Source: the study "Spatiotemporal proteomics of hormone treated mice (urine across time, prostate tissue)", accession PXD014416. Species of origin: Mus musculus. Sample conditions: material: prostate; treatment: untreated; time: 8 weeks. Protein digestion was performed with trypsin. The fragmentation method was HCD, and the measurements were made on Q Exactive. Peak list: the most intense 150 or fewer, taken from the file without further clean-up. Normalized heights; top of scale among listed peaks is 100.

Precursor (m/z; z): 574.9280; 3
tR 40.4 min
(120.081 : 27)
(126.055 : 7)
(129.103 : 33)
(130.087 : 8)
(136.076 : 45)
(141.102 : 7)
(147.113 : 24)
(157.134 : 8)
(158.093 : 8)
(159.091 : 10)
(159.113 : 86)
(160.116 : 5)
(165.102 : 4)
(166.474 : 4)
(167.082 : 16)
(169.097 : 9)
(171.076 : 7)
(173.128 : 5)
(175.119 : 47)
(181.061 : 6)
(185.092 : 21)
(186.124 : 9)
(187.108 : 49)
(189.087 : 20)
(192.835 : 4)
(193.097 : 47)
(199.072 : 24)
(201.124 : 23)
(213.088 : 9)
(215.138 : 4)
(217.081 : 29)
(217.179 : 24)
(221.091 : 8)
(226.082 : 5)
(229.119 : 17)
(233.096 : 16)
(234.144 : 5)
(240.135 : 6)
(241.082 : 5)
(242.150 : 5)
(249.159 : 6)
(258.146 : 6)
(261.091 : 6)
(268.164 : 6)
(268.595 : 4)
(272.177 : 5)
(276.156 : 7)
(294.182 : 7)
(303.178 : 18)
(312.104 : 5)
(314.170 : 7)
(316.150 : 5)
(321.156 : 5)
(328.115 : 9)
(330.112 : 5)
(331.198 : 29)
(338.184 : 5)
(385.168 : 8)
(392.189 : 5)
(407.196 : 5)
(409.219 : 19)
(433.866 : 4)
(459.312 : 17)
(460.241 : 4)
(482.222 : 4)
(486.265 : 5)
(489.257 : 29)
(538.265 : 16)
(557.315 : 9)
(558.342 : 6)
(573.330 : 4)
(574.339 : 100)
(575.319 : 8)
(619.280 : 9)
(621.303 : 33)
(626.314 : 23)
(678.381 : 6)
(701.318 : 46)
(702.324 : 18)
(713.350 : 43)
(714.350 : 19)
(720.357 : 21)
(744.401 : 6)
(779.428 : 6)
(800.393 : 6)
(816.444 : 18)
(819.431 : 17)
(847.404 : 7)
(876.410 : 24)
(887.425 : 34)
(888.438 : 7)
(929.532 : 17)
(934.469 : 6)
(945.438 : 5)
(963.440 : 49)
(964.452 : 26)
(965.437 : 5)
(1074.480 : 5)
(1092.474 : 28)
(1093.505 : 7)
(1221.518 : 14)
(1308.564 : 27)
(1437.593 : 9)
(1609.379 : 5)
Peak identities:
ion	m/z
immonium Y	136.076
y1-NH3	158.093
immonium W	159.091
a2	159.113
a2 isotope	160.116
b2-H2O	169.097
y1	175.119
b2	187.108
b3-H2O	268.164
y2	303.178
int SVE	316.150
y7++	482.222
y3	489.257
y4	626.314
y5	713.350
y5 isotope	714.350
y6	876.410
y7-H2O	945.438
y7	963.440
y7 isotope	964.452
y8-H2O	1074.480
y8	1092.474
y9	1221.518
y10	1308.564
y11	1437.593
Best hit: VSVESEESYSHWQR - firm, 99%
Monoisotopic mass: 1721.7645 Da
Precursor error: -1.4 ppm
Matched intensity: 37%
Backbone bonds with an ion: 12 of 13
Neutral mass: 1721.762 Da
Further peaks fit a co-eluting peptide: GYLDKLEPSK, 2+, precursor 575.31. Ions: y1 147.113, b2 221.091, y2 234.144, y3 331.198, y4 460.241, y7 816.444, y8 929.532